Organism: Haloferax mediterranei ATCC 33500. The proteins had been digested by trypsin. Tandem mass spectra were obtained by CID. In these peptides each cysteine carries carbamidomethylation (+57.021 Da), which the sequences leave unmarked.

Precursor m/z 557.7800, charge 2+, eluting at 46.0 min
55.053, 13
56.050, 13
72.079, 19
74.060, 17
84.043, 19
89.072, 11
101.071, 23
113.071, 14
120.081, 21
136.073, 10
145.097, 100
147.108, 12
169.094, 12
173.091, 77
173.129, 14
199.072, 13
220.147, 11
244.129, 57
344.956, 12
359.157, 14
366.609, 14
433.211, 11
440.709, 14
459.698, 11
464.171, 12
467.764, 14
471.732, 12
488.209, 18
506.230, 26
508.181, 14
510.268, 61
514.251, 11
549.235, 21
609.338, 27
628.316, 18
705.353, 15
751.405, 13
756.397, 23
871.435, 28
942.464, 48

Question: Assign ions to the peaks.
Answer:
Imm-V: 72.079
a(1): 74.060
Imm-F: 120.081
Imm-Y: 136.073
a(2): 145.097
b(2): 173.091
b(3): 244.129
b(4): 359.157
int ADFV: 433.211
y(8)²⁺: 471.732
b(5)-H2O: 488.209
b(5): 506.230
y(4): 510.268
y(5): 609.338
y(6): 756.397
y(7): 871.435
y(8): 942.464

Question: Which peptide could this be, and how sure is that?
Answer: TAADFVATYR [near certain]

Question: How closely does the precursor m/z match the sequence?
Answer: That is an error of 0.0 ppm, since the calculated m/z is 557.7800.